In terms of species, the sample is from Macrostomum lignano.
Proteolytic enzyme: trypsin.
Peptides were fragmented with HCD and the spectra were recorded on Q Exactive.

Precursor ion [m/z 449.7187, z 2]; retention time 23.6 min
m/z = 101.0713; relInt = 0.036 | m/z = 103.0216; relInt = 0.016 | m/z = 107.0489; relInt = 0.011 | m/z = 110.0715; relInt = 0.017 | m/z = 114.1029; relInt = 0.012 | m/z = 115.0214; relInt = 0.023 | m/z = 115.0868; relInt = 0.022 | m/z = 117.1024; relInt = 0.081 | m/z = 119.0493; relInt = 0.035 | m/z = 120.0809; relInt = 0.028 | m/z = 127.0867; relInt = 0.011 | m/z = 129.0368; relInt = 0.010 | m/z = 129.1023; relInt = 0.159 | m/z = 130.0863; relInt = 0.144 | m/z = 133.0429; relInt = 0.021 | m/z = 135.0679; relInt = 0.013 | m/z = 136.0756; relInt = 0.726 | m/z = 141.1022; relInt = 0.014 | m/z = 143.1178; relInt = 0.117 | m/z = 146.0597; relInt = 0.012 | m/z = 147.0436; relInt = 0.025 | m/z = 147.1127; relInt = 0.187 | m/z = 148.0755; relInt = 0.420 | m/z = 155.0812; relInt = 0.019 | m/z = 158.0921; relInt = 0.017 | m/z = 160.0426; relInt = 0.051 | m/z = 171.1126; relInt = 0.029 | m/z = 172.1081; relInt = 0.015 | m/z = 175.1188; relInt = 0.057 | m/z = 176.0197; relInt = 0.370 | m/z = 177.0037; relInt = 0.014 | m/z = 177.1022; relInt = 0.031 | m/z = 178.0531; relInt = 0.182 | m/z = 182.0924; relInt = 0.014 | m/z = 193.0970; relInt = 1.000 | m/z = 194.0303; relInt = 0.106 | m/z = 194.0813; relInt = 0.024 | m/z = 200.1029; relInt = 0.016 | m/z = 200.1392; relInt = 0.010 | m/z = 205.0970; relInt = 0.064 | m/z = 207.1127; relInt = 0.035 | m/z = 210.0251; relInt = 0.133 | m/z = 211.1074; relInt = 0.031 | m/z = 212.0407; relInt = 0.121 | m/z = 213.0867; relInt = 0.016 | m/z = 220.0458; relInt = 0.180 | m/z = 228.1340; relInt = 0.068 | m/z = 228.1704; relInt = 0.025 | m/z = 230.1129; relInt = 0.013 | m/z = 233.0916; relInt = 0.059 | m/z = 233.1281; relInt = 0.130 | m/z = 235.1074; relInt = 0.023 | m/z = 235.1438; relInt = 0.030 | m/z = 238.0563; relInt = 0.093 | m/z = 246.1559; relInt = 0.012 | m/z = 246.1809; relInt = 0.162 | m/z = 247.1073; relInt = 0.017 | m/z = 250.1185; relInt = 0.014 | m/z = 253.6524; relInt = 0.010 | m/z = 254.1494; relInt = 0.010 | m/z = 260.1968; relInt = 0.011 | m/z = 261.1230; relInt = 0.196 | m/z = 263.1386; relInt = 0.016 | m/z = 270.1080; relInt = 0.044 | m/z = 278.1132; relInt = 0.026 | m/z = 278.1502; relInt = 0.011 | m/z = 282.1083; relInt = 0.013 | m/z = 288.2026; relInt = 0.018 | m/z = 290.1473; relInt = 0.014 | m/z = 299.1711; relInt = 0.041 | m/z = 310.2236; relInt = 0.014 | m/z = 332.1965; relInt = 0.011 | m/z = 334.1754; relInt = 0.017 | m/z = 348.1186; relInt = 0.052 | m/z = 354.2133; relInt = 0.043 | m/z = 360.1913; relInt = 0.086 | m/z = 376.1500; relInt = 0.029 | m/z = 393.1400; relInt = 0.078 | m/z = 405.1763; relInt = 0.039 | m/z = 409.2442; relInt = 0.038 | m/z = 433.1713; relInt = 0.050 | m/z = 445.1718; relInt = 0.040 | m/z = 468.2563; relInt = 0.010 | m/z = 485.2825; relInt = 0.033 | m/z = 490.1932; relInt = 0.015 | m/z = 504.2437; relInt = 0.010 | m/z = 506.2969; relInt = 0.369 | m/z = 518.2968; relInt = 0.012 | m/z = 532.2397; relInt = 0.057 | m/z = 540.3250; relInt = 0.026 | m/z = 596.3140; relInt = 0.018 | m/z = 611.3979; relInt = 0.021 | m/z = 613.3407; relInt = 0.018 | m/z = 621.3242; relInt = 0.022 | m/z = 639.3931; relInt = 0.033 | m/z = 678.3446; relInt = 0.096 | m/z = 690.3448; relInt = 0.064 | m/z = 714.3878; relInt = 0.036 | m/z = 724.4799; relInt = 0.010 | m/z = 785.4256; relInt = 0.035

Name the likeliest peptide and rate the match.
[Carbamidomethyl]-YGDPYVK
How sure: 0.90
Runners-up: none

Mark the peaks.
193.0970,a1
136.0756,imm. Y
506.2969,y4
261.1230,int(PY)
147.1127,y1
246.1809,y2
129.1023,y1-18
130.0863,y1-17
233.1281,int(PY-28)
678.3446,y6
360.1913,int(PYV)
393.1400,b3
433.1713,int(GDPY)
270.1080,int(GDP)
409.2442,y3
235.1438,int(YV-28)
376.1500,int(DPY)
278.1132,b2
228.1704,y2-18
621.3242,y5
263.1386,int(YV)
213.0867,int(DP)
490.1932,b4
250.1185,a2
253.6524,y4(2+)

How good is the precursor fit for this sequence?
The deviation from the calculated m/z of 449.7189 is -0.4 ppm.